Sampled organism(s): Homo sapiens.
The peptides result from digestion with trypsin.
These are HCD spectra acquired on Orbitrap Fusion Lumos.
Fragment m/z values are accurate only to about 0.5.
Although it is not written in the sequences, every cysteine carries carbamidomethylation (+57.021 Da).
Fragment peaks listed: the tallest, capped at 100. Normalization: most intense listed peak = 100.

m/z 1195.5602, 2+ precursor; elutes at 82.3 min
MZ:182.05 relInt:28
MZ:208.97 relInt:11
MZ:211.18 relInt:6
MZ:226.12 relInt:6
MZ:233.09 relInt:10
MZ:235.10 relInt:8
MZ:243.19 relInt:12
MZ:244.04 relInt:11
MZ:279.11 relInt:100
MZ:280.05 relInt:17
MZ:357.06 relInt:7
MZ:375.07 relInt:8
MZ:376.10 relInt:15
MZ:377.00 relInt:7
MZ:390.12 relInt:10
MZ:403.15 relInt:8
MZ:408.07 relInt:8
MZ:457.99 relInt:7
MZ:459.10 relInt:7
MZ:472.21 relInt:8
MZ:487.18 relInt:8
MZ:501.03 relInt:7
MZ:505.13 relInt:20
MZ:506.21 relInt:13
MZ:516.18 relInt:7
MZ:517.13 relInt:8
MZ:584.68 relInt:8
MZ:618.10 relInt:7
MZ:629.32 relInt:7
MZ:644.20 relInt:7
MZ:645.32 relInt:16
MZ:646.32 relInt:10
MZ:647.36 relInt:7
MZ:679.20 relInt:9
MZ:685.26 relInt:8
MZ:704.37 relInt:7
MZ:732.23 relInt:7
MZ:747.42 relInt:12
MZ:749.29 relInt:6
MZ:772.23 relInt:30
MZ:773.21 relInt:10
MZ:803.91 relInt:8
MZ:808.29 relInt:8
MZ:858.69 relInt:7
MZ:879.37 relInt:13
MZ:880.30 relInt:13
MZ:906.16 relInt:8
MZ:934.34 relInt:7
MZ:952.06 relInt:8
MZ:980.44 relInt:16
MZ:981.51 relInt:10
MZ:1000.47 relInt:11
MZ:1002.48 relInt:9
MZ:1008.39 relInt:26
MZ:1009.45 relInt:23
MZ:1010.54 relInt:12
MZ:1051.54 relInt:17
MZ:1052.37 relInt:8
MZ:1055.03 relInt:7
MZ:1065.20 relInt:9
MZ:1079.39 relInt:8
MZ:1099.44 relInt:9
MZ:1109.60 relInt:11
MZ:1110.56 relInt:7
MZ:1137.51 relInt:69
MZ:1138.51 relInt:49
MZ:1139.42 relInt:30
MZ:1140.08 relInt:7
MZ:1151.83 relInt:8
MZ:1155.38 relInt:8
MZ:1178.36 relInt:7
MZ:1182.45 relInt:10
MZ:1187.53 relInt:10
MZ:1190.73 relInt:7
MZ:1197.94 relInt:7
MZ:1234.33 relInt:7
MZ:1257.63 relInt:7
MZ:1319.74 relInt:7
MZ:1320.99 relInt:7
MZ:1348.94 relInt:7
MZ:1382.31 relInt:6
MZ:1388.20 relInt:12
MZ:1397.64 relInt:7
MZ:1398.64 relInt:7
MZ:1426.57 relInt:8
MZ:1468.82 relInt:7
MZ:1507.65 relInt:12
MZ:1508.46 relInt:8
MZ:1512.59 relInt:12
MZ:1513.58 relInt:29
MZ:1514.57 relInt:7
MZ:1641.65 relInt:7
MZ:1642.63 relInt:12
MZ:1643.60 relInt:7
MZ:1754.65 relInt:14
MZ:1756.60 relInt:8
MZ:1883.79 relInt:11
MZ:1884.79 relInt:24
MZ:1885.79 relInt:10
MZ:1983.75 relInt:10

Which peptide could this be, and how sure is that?
RVFIESFEEPYDELEVEPY
Assignment confidence: confident, 99%
Not ruled out: none in contention

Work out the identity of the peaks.
182.05 -> y1, 279.11 -> y2, 375.07 -> a3, 390.12 -> y3-H2O, 403.15 -> b3, 408.07 -> y3, 516.18 -> b4, 645.32 -> b5, 704.37 -> a6, 749.29 -> y6, 879.37 -> b7, 980.44 -> a8, 1008.39 -> b8, 1137.51 -> b9, 1138.51 -> b9 isotope, 1397.64 -> b11, 1398.64 -> b11 isotope, 1512.59 -> b12, 1641.65 -> b13, 1754.65 -> b14, 1883.79 -> b15

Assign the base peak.
The peak at m/z 279.11 belongs to y2, i.e. the last 2 residues (PY), charge 1+.

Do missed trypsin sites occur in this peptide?
Number missed: 1, directly after R1.

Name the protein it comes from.
Titin (TTN, Q8WZ42), residues 9994 to 10012.

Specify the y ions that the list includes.
y1, y2, y3 and y6.